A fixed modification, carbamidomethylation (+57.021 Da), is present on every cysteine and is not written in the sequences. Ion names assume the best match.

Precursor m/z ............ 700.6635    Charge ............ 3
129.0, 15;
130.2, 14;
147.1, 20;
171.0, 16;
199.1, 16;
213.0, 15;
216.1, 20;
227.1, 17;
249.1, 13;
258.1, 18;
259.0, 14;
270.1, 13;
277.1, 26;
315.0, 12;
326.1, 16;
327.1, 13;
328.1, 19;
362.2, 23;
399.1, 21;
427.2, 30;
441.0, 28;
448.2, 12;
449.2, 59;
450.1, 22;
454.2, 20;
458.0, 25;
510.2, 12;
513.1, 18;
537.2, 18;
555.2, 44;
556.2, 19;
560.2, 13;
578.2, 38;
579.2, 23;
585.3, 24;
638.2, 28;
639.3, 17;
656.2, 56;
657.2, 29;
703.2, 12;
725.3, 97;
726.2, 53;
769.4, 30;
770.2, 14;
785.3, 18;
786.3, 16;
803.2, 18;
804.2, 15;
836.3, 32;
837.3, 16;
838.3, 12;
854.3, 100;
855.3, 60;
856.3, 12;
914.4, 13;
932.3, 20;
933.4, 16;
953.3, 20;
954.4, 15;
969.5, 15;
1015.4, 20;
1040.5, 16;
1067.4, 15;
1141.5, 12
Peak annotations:
129.0 → y1-18
147.1 → y1
171.0 → a2
199.1 → b2
258.1 → y2-17
328.1 → b3
362.2 → y3
427.2 → b4
449.2 → y4
450.1 → y4 M+1
537.2 → b5-18
555.2 → b5
556.2 → b5 M+1
560.2 → y5-18
578.2 → y5
638.2 → b6-18
656.2 → b6
657.2 → b6 M+1
725.3 → y6
726.2 → y6 M+1
785.3 → b7-18
803.2 → b7
836.3 → y7-18
854.3 → y7
855.3 → y7 M+1
914.4 → b8-18
932.3 → b8
953.3 → y8
954.4 → y8 M+1
1015.4 → b9-18
1067.4 → y9
Interpretation: TPEVQTFETNVEFESSQK
Assignment confidence: 98%
Chemical formula: C91H138N22O35
Theoretical neutral mass: 2098.9695 Da
Error: -0.4 ppm
Bonds covered: 15 of 17
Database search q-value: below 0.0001
Source protein: Protein GrpE (grpE, Q114R5)
Residues: 19-36
Protein's organism: Trichodesmium erythraeum
Neutral mass: 2098.969 Da
Residues whose order the peaks leave open: T1-P2, S16-Q17

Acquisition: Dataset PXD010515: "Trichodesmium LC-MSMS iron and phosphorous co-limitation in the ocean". Species of origin: Trichodesmium erythraeum IMS101. The protein sample was treated with trypsin for digestion. The instrument was Orbitrap Fusion. Fragments were measured at unit resolution, so match them within 0.5 m/z.